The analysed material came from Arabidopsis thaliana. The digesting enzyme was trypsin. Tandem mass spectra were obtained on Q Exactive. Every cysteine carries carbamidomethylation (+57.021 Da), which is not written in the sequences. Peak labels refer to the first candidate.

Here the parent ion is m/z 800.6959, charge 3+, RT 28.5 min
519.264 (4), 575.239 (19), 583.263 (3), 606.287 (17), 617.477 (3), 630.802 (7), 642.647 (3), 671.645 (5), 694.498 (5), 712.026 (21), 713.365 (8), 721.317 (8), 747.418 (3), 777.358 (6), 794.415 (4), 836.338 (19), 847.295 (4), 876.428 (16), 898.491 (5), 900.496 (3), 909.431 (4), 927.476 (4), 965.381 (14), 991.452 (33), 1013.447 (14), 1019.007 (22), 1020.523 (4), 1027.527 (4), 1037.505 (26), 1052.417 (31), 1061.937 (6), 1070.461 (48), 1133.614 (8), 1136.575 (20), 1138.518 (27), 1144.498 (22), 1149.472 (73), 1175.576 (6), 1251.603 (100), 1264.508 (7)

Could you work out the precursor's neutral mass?
Computed: 2399.066 Da. Method: (m/z − 1.00728) × 3.

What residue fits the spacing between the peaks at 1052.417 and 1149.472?
Gap 97.055: proline (P), residue mass 97.053.

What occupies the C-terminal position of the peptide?
Arginine, written R.

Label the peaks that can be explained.
606.29 = y5, 721.32 = y6 +D, 836.34 = y7 +D, 965.38 = y8 +E, 1052.42 = y9 +S, 1149.47 = y10 +P, 575.24 = y10^2+, 1264.51 = y11 +D, 1070.46 = y18^2+, 794.42 = b6, 1037.51 = b8 +QD, 519.26 = b8^2+, 1136.58 = b9 +V, 1251.60 = b10 +D, 1061.94 = y18-17^2+

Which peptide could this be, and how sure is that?
IFDYVRQDVDPSEDDSTDQR
ID confidence: confident

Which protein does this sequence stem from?
Brefeldin A-inhibited guanine nucleotide-exchange protein 3 (BIG3, Q9LPC5), residues 1384 to 1403 (other genes whose proteins hold it: 2).